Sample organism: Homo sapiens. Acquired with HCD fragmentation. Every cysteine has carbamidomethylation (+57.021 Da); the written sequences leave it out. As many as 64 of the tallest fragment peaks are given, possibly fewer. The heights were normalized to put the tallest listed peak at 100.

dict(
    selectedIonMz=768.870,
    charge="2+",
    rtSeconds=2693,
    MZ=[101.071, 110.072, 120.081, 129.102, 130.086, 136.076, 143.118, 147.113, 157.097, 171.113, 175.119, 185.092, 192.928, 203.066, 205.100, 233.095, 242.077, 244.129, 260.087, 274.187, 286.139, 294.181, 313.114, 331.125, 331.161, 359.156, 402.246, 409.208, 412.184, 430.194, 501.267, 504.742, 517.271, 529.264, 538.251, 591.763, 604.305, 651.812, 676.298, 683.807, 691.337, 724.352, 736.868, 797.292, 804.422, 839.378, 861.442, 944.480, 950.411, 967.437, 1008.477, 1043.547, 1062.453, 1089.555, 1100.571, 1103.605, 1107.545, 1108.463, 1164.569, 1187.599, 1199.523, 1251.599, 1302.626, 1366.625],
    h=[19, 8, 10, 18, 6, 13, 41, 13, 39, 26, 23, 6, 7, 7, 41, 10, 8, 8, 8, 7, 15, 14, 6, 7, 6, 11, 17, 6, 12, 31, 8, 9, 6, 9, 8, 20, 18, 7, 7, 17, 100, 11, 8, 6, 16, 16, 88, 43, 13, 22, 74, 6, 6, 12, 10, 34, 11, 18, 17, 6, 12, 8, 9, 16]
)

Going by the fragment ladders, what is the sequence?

The 2+ precursor at m/z 768.870 corresponds to a neutral mass of 1535.725 Da.

y ladder (C-terminus first), start = water + proton (19.018):
y1 175.119: +156.101 = R
y2 274.187: +99.068 = V
y3 402.246: +128.059 = Q
y4 517.271: +115.025 = D
y5 604.305: +87.034 = S
y6 691.337: +87.032 = S
y7 804.422: +113.085 = L/I
y8 861.442: +57.020 = G
y9 1008.477: +147.035 = M(+15.99)
y10 1107.545: +99.068 = V
y11 1164.569: +57.024 = G
y12 1251.599: +87.030 = S
y13 1366.625: +115.026 = D
What remains between the final y ion and the whole peptide (MH+)? 170.11 = a mass that would fit A + V, or G + L/I

b-ion ladder, read starting at the N-terminus, from a single proton (1.007):
b2 171.113: +170.106 = a mass that would fit A + V, or G + L/I
b3 286.139: +115.026 = D
b5 430.194: +144.055 = a mass that would fit G + S
b6 529.264: +99.070 = V
b7 676.298: +147.034 = M(+15.99)

Result: (170.106 Da)DSGVM[+15.9949]GLSSDQVR, incomplete where a mass is shown. Mass does not tell L from I, so L stands for either.

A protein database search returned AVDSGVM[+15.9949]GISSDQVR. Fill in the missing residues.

170.106 = AV (calculated 170.106)
The peptide's calculated mass is 1535.725 Da.

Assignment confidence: 99%
Identified fragments: [(101.07, "immonium Q"), (129.10, "int GV-CO"), (143.12, "a2"), (157.10, "int GV"), (171.11, "b2"), (175.12, "y1"), (203.07, "int DS"), (242.08, "int DSG-H2O"), (244.13, "int SGV"), (260.09, "int DSG"), (274.19, "y2"), (286.14, "b3"), (313.11, "int SDQ-H2O"), (331.13, "int SDQ"), (359.16, "int VDSG"), (402.25, "y3"), (412.18, "b5-H2O"), (430.19, "b5"), (501.27, "a6"), (504.74, "y9²⁺"), (517.27, "y4"), (529.26, "b6"), (604.31, "y5"), (676.30, "b7"), (691.34, "y6"), (724.35, "y14-H2O²⁺"), (736.87, "parent-CH4SO²⁺"), (804.42, "y7"), (861.44, "y8"), (944.48, "y9-CH4SO"), (1008.48, "y9"), (1043.55, "y10-CH4SO"), (1100.57, "y11-CH4SO"), (1107.55, "y10"), (1164.57, "y11"), (1187.60, "y12-CH4SO"), (1251.60, "y12"), (1302.63, "y13-CH4SO"), (1366.63, "y13")]